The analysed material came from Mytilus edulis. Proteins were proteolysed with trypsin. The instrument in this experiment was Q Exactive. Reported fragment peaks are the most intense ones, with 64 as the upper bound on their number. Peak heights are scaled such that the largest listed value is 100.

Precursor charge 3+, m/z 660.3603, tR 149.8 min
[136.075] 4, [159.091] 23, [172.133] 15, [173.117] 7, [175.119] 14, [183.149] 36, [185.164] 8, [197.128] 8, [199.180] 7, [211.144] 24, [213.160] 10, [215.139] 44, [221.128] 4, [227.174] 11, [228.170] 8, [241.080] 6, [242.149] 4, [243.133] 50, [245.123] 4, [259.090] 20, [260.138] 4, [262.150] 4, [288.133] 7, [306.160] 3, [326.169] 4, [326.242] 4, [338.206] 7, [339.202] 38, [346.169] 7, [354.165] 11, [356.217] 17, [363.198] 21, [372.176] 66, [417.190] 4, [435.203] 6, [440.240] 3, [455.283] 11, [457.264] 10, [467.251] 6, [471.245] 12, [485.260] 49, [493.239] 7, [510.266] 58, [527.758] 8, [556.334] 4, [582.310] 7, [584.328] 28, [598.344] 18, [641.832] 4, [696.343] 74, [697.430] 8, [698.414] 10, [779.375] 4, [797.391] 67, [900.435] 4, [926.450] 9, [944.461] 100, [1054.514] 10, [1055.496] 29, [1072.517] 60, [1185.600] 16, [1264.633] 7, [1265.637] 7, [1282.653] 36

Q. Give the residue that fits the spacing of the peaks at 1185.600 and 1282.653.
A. Here the gap is 97.053, a match for proline (P) with its residue mass of 97.053.

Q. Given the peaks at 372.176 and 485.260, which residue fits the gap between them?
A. Spacing 113.084 -> leucine or isoleucine (L/I), residue mass 113.084.

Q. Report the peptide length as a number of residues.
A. The peptide is 16 residues long.

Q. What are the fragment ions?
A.
immonium W: 159.091
y1: 175.119
int(PL-CO): 183.149
int(LV-CO): 185.164
int(VP): 197.128
int(IL-CO): 199.180
int(PL): 211.144
int(LV): 213.160
a2: 215.139
int(IL): 227.174
int(EE-H2O): 241.080
int(LQ): 242.149
b2: 243.133
y2-NH3: 245.123
int(EE): 259.090
int(TW-CO): 260.138
y2: 262.150
int(TW): 288.133
int(ILV): 326.242
int(EIL-H2O): 338.206
int(PLQ): 339.202
y3-NH3: 346.169
b3-H2O: 354.165
int(EIL): 356.217
y3: 363.198
b3: 372.176
int(FTW-H2O): 417.190
int(FTW): 435.203
int(EILV): 455.283
a4: 457.264
b4-H2O: 467.251
b4: 485.260
y4-NH3: 493.239
y4: 510.266
y8-H2O(2+): 527.758
b5: 598.344
y10(2+): 641.832
y5: 696.343
y6-H2O: 779.375
y6: 797.391
y7-H2O: 926.450
y7: 944.461
y8-H2O: 1054.514
y8-NH3: 1055.496
y8: 1072.517
y9: 1185.600
y10-H2O: 1264.633
y10-NH3: 1265.637
y10: 1282.653

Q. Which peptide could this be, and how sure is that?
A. IEEILVPLQFTWFTSR - 0.99

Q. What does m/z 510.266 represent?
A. It is y4 at m/z 510.266: the last 4 residues (FTSR), charge 1+.

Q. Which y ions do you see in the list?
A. y1, y2, y3, y4, y5, y6, y7, y8, y9 and y10.

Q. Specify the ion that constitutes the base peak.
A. m/z 944.461 represents y7, namely the last 7 residues (FTWFTSR), charge 1+.